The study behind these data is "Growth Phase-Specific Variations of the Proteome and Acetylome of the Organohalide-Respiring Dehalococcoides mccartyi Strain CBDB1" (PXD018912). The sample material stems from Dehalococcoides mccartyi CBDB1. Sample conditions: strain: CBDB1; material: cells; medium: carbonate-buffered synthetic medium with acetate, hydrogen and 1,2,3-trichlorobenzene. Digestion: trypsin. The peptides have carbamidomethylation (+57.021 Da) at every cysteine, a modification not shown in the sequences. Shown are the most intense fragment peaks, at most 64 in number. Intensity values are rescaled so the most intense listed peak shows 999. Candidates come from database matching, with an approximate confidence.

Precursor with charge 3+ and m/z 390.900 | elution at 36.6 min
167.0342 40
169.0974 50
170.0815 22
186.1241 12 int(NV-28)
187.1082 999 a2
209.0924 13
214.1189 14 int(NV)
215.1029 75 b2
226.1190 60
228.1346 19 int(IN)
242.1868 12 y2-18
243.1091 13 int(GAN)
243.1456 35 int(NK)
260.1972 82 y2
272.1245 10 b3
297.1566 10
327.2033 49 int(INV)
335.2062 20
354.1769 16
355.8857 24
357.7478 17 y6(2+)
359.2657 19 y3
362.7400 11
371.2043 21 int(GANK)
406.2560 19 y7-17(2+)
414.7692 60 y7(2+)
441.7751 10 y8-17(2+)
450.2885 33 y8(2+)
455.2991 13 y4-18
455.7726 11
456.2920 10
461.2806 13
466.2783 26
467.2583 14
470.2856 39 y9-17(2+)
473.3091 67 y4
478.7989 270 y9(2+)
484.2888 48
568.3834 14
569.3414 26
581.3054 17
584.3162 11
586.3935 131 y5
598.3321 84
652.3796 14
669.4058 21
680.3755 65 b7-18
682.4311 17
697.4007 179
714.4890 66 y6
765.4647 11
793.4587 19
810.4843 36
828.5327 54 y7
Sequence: DVGANKINVIK
Certainty: 0.99
Runners-up: none in contention
Mods: none
Chemical formula: C51H91N15O16
Intensity explained: 72%
Organism: Dehalococcoides mccartyi
Measured neutral mass: 1169.678 Da
Stretches of unproven order: D1-V2, I10-K11